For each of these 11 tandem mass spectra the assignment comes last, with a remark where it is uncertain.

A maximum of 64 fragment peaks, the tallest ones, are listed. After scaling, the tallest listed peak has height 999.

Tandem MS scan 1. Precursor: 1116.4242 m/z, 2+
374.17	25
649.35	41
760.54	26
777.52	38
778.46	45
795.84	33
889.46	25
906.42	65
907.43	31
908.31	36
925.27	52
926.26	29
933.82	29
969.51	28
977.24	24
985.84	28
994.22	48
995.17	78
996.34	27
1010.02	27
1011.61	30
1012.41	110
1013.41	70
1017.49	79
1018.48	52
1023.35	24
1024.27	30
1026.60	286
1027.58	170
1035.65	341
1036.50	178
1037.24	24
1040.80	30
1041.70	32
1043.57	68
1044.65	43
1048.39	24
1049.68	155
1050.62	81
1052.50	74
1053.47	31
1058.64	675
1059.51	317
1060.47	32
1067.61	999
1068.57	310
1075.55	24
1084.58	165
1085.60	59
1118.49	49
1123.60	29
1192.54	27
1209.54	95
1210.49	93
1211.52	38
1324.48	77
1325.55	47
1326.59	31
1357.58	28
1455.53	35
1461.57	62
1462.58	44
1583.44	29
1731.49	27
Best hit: [-17.0265]-QS[+79.9663]SM[+15.9949]EEHDSSEEQFQNLK (0.70) or [-17.0265]-QSS[+79.9663]M[+15.9949]EEHDSSEEQFQNLK (0.25)
Neutral mass: 2230.834 Da
Peak assignments for the leading candidate:
ion	m/z
y_3+	374.17
y_5+	649.35
y_6+	777.52
y_13++	795.84
y_7-NH3+	889.46
y_7+	906.42
y_7+ 13C	907.43
b_7+	908.31
b_8-H3PO4+	925.27
b_8-H3PO4+ 13C	926.26
y_15++	933.82
a_8+	995.17
b_9-H3PO4+	1012.41
b_9-H3PO4+ 13C	1013.41
y_8-H2O+	1017.49
b_8+	1023.35
y_8+	1035.65
y_8+ 13C	1036.50
precursor-H3PO4++	1067.61
y_10-NH3+	1192.54
y_10+	1209.54
y_11+	1324.48
y_11+ 13C	1325.55
b_12-H3PO4+	1357.58
b_12+	1455.53
y_12+	1461.57
y_12+ 13C	1462.58
b_13+	1583.44

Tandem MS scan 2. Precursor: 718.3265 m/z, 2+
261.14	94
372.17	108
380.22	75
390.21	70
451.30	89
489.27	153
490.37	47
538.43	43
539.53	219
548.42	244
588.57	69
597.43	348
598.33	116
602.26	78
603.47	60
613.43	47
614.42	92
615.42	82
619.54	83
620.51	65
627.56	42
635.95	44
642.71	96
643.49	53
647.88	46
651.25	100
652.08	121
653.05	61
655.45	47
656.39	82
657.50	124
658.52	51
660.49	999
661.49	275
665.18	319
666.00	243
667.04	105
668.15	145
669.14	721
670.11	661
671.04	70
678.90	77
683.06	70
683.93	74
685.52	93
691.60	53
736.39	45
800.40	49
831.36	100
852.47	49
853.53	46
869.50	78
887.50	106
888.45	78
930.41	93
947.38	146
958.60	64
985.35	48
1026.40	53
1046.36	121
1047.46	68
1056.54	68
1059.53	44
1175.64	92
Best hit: LEHASS[+79.9663]EIVENK (0.80) or LEHAS[+79.9663]SEIVENK (0.20)
Neutral mass: 1434.638 Da
Peak assignments for the leading candidate:
ion	m/z
y_2+	261.14
y_3-H2O+	372.17
b_3+	380.22
y_3+	390.21
b_4+	451.30
y_4+	489.27
y_4+ 13C	490.37
b_5+	538.43
b_10-H3PO4++	539.53
y_10-H3PO4++	548.42
y_10++	597.43
y_5+	602.26
precursor-H3PO4++	669.14
b_7-H3PO4+	736.39
y_7-H3PO4+	800.40
y_8-H3PO4+	887.50
b_8+	947.38
y_9-H3PO4+	958.60
y_8+	985.35
b_9+	1046.36
b_9+ 13C	1047.46
y_9+	1056.54
b_10+ or y_10-H2O+	1175.64

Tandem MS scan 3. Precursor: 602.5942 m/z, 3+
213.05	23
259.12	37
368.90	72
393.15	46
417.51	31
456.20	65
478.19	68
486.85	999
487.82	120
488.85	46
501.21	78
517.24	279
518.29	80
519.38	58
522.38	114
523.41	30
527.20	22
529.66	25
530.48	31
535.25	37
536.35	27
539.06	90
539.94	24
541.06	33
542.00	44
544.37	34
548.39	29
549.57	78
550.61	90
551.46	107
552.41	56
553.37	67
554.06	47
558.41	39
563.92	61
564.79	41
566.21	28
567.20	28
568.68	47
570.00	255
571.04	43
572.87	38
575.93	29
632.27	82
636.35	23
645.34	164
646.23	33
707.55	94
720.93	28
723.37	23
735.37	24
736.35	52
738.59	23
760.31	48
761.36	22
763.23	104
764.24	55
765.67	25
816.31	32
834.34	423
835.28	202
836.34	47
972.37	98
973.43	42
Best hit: S[+79.9663]PKPGSEAPDQDPGSTR (0.95)
Formula: C70H113N22O32P; Intensity explained: 63%; Neutral mass: 1804.761 Da
Peak assignments:
ion	m/z
b_8-H3PO4++	368.90
b_3+	393.15
y_9++	486.85
y_5+	517.24
y_5+ 13C	518.29
y_10++	522.38
b_11-H3PO4++	539.06
precursor-H3PO4+++	570.00
y_6+	632.27
b_12++	645.34
y_14++	707.55
b_8-H3PO4+	736.35
y_7+	760.31
y_7+ 13C	761.36
b_7+	763.23
b_7+ 13C	764.24
b_8+	834.34
b_8+ 13C	835.28
y_9+	972.37
y_9+ 13C	973.43

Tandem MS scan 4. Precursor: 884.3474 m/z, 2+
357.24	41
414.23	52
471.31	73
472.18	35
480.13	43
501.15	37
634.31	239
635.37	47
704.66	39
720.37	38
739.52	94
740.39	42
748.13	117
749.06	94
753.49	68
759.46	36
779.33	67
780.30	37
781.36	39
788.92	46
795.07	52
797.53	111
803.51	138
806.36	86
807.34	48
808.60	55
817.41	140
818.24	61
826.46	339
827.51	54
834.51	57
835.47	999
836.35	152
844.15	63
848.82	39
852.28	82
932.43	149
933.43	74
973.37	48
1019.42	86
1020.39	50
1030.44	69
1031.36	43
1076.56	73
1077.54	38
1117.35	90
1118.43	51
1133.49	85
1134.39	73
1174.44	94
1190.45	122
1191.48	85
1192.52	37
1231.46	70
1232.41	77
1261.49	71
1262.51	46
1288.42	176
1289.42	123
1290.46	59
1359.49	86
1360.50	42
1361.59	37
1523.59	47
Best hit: SSSM[+15.9949]AGGGSGS[+79.9663]GDYGGPIK (0.95)
Formula: C67H107N20O32PS; Intensity explained: 61%; Neutral mass: 1766.680 Da
Peak assignments:
ion	m/z
y_3+	357.24
y_4+	414.23
y_5+	471.31
b_5+	480.13
y_6+	634.31
y_6+ 13C	635.37
b_9-H2O+	720.37
b_10+	795.07
y_17++	797.53
y_8+	806.36
y_8+ 13C	807.34
precursor-H3PO4++	835.47
y_10-H3PO4+	932.43
y_10-H3PO4+ 13C	933.43
y_9+	973.37
y_11-H3PO4+ or b_12+	1019.42
y_10+	1030.44
y_10+ 13C	1031.36
y_12-H3PO4+	1076.56
y_12-H3PO4+ 13C	1077.54
y_11+	1117.35
y_11+ 13C	1118.43
y_13-H3PO4+	1133.49
y_12+	1174.44
y_14-H3PO4+	1190.45
y_14-H3PO4+ 13C	1191.48
y_13+	1231.46
y_15-H3PO4+	1261.49
y_15-H3PO4+ 13C	1262.51
y_14+	1288.42
y_14+ 13C	1289.42
y_15+	1359.49
y_15+ 13C	1360.50
b_18-H3PO4+	1523.59

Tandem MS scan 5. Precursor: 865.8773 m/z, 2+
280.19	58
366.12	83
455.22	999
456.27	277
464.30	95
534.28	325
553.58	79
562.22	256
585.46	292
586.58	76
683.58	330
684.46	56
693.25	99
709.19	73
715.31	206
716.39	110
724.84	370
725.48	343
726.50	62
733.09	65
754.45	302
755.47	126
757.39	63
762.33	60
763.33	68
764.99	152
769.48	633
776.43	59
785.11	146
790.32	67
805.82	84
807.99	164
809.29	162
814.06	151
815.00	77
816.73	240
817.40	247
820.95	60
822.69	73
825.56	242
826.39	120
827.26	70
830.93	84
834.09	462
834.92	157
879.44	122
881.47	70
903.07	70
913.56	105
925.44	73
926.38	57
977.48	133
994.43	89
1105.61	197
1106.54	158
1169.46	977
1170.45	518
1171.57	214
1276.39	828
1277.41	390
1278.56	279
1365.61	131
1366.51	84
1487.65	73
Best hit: SPT[+79.9663]PVPM[+15.9949]GNPSDPNPK (0.70) or S[+79.9663]PTPVPM[+15.9949]GNPSDPNPK (0.25)
Neutral mass: 1729.740 Da
Peak assignments for the leading candidate:
ion	m/z
b_3+	366.12
y_4+	455.22
y_4+ 13C	456.27
b_5-H3PO4+	464.30
a_5+	534.28
b_5+	562.22
y_11++	585.46
y_13++	683.58
y_14-H3PO4++	724.84
y_7+	754.45
y_7+ 13C	755.47
y_14-H2O++	764.99
precursor-H3PO4++	816.73
b_9-H3PO4+	879.44
y_9+	925.44
b_9+	977.48
y_11+	1169.46
y_11+ 13C	1170.45
b_12+	1276.39
b_12+ 13C	1277.41
y_13+	1365.61
y_13+ 13C	1366.51
b_14+	1487.65

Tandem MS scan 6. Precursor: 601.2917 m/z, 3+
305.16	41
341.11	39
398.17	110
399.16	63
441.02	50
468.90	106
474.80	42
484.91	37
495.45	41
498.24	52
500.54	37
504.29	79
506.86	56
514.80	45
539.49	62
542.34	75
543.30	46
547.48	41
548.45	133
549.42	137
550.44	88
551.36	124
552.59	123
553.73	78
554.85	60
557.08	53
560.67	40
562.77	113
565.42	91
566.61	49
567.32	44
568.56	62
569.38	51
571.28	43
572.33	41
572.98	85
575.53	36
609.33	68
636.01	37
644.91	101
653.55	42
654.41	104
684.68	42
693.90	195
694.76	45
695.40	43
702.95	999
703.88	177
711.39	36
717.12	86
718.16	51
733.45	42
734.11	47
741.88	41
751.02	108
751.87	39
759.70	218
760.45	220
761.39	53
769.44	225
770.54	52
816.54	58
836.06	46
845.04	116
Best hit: LGLNPNSGTGTT[+79.9663]PLHSR (0.80) or LGLNPNSGTGT[+79.9663]TPLHSR (0.15)
Neutral mass: 1800.853 Da
Peak assignments for the leading candidate:
ion	m/z
b_4+	398.17
b_12-H3PO4++ or y_11-H3PO4++	548.45
y_12++	654.41
y_13++	702.95
y_14-H2O++	751.02
y_14++	759.70
y_16++	845.04

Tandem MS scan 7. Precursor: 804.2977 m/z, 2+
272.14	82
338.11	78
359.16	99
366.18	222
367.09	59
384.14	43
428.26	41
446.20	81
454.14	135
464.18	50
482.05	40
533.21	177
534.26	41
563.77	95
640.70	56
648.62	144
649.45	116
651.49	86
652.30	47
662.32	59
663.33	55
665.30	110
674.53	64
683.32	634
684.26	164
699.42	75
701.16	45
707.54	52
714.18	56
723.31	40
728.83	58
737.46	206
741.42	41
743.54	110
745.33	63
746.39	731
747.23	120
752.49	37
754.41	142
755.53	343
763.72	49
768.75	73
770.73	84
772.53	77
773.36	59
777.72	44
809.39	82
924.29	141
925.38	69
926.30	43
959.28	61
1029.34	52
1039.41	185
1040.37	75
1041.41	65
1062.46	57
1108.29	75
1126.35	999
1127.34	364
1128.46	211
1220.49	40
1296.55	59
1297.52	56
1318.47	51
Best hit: GSS[+79.9663]GISDDM[+15.9949]ESSSPR (0.80) or GS[+79.9663]SGISDDM[+15.9949]ESSSPR (0.20)
Neutral mass: 1606.581 Da
Peak assignments for the leading candidate:
ion	m/z
y_2+	272.14
y_3+	359.16
b_5-H3PO4+	384.14
y_4-H2O+	428.26
y_4+	446.20
a_5+	454.14
b_5-H2O+	464.18
b_5+	482.05
y_5+	533.21
y_5+ 13C	534.26
y_10++	563.77
y_12++	648.62
y_6+	662.32
y_13-H3PO4++	683.32
b_8-H3PO4+	701.16
precursor-H3PO4++	755.53
y_7+	809.39
y_8+	924.29
y_8+ 13C	925.38
y_9+	1039.41
y_9+ 13C	1040.37
y_10-H2O+	1108.29
y_10+	1126.35
y_10+ 13C	1127.34
y_12+	1296.55
y_12+ 13C	1297.52
b_13-H2O+	1318.47

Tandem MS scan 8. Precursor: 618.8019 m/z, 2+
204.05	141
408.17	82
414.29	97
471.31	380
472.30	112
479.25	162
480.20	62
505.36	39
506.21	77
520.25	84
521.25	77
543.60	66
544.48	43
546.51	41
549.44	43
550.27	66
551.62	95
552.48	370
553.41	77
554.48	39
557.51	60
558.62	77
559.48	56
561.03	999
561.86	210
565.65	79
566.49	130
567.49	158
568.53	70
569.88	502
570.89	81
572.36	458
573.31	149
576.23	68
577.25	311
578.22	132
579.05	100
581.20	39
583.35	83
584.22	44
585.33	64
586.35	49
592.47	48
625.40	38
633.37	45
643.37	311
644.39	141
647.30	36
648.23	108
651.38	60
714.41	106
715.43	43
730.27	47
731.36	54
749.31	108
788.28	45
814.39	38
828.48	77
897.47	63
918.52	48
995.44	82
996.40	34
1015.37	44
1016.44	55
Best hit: QLS[+79.9663]NAATGPIGK (0.99)
Formula: C49H86N15O20P; Intensity explained: 48%; Neutral mass: 1235.589 Da
Peak assignments:
ion	m/z
y_2+	204.05
y_4+	414.29
y_5+	471.31
y_5+ 13C	472.30
b_4-NH3+	506.21
precursor-H3PO4++	569.88
y_6+	572.36
y_6+ 13C	573.31
b_5-H2O+	576.23
b_5-NH3+	577.25
b_5-NH3+ 13C	578.22
y_7-H2O+	625.40
y_7+	643.37
y_7+ 13C	644.39
b_6-H2O+	647.30
b_6-NH3+	648.23
y_8+	714.41
y_8+ 13C	715.43
b_7-NH3+	749.31
y_9+	828.48
y_10-H3PO4+	897.47
y_10+	995.44
y_10+ 13C	996.40
b_10-H2O+	1015.37
b_10-NH3+	1016.44

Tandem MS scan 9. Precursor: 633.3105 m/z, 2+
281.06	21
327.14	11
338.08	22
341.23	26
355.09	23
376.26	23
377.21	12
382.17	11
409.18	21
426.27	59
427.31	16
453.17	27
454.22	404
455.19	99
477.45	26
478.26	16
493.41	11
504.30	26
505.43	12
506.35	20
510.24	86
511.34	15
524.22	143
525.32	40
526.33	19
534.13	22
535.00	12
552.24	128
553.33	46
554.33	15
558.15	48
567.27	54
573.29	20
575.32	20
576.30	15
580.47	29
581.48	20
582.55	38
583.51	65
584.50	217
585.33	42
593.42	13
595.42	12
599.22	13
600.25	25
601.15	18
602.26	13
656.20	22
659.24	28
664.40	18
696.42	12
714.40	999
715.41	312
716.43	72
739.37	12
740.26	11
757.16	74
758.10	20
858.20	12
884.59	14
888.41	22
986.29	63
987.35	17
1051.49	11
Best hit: VDS[+79.9663]GIPLQSAAK (0.95)
Formula: C51H89N14O21P; Intensity explained: 66%; Neutral mass: 1264.606 Da
Peak assignments:
ion	m/z
b_4-H3PO4+	341.23
y_4+	376.26
b_5-H3PO4+	454.22
b_5-H3PO4+ 13C	455.19
y_10-H3PO4++	477.45
y_5+	504.30
y_5+ 13C	505.43
a_5+	524.22
b_5-H2O+	534.13
b_5+	552.24
b_5+ 13C	553.33
precursor-H3PO4++	584.50
b_7-H3PO4+	664.40
y_7+	714.40
y_7+ 13C	715.41

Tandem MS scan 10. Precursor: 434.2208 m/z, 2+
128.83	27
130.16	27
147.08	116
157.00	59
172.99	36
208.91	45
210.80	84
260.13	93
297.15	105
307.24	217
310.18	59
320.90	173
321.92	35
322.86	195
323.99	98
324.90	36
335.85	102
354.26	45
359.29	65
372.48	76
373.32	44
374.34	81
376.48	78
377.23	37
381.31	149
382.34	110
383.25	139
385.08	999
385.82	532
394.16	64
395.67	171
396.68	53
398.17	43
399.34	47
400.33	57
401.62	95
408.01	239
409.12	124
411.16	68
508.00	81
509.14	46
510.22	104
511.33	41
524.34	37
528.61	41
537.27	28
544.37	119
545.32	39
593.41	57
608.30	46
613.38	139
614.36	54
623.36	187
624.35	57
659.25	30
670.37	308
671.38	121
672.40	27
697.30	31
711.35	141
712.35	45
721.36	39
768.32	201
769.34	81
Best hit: VGS[+79.9663]GQVIK (0.90)
Formula: C34H63N10O14P; Intensity explained: 50%; Neutral mass: 866.427 Da
Peak assignments:
ion	m/z
y_1+	147.08
b_2+	157.00
y_2+	260.13
y_6-H3PO4++	307.24
y_7-H3PO4++	335.85
y_3+	359.29
precursor-H3PO4++	385.08
b_5-H3PO4+	411.16
b_6-H3PO4+	510.22
b_6-H3PO4+ 13C	511.33
y_5+	544.37
y_5+ 13C	545.32
b_6+	608.30
y_6-H3PO4+	613.38
y_6-H3PO4+ 13C	614.36
b_7-H3PO4+	623.36
b_7-H3PO4+ 13C	624.35
y_7-H3PO4+	670.37
y_7-H3PO4+ 13C	671.38
y_6+	711.35
y_6+ 13C	712.35
b_7+	721.36
y_7+	768.32
y_7+ 13C	769.34

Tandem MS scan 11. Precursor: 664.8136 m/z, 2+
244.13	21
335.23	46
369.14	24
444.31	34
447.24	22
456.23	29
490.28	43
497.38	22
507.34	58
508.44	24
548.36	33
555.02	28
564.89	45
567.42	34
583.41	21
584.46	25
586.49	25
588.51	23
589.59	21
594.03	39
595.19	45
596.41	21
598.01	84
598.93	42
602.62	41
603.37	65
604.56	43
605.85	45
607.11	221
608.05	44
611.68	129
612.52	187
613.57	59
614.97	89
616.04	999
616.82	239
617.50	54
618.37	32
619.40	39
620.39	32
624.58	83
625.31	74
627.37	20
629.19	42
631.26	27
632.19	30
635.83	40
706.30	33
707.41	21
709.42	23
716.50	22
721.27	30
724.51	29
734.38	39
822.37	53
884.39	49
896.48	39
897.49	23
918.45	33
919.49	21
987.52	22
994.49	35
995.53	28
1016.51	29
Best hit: SRS[+79.9663]AINIGDTSK (0.75) or S[+79.9663]RSAINIGDTSK (0.10)
Neutral mass: 1327.613 Da
Peak assignments for the leading candidate:
ion	m/z
b_2+	244.13
y_3+	335.23
b_5-H3PO4+	497.38
y_5+	507.34
y_5+ 13C	508.44
b_5+	595.19
y_11-H2O++	612.52
precursor-H3PO4++	616.04
b_6+	709.42
b_7-H3PO4+	724.51
y_7+	734.38
b_7+	822.37
b_9-H3PO4+	896.48
b_9-H3PO4+ 13C	897.49
y_9+	918.45
y_9+ 13C	919.49
y_10-H3PO4+	987.52
b_9+	994.49
b_9+ 13C	995.53

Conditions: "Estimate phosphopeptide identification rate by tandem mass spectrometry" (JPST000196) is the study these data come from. The sample comes from Arabidopsis thaliana. The study estimates how many phosphopeptides tandem mass spectrometry can identify. Phosphopeptides isolated from Arabidopsis cell extracts were dephosphorylated and rephosphorylated in vitro by one of three purified kinases (CK2, MAPK6, SnRK2.6) with 16O4- or 18O4-ATP. Labelled pairs were compared with MS/MS identifications. Phosphopeptides enriched from whole plant cell extracts, dephosphorylated, in vitro kinase reaction with 16O4-/18O4-ATP, mixed, phosphopeptide re-enrichment, LC-MS/MS on LTQ Orbitrap Velos. Sample details: material: whole cell extract phosphopeptides; treatment: in vitro kinase reaction with SnRK2.6; extract: phosphopeptide enrichment; atp label: 16O4-ATP and 18O4-ATP reactions mixed. Digest: trypsin. Recorded on LTQ Orbitrap Velos. MS2 resolution: low (0.5 m/z tolerance).